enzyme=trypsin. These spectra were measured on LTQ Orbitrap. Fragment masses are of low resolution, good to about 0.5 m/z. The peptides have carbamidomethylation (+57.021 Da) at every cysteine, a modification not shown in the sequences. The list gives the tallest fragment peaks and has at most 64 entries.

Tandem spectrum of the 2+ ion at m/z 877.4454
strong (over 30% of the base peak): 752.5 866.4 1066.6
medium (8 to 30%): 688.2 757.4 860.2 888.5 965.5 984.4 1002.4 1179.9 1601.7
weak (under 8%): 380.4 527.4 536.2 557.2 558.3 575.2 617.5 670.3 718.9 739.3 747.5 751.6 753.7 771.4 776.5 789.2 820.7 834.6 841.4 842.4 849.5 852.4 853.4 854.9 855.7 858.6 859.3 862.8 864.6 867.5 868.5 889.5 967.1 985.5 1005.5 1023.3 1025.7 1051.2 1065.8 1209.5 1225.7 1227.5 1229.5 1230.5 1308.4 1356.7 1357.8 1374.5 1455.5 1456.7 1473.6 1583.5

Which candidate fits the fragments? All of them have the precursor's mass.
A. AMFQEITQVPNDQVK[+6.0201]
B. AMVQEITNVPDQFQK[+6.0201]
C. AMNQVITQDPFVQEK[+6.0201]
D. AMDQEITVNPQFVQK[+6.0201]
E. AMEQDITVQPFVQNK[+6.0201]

Answer D: AMDQEITVNPQFVQK[+6.0201]. b and y ions matched in the spectrum: 5 for A, 5 for B, 6 for C, 20 for D and 11 for E.

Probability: 99%
Assigned peaks: b5-18 = 557.2; b5 = 575.2; b6-18 = 670.3; b6 = 688.2; y12(2+) = 718.9; y6 = 752.5; y6 iso1 = 753.7; b7-18 = 771.4; y13(2+) = 776.5; b7 = 789.2; y7 = 866.4; y7 iso1 = 867.5; precursor-18(2+) = 868.5; b8 = 888.5; b8 iso1 = 889.5; y8 = 965.5; b9-18 = 984.4; b9-18 iso1 = 985.5; b9 = 1002.4; y9 = 1066.6; b11-18 = 1209.5; b11 = 1227.5; b12 = 1374.5; b13 = 1473.6; b14 = 1601.7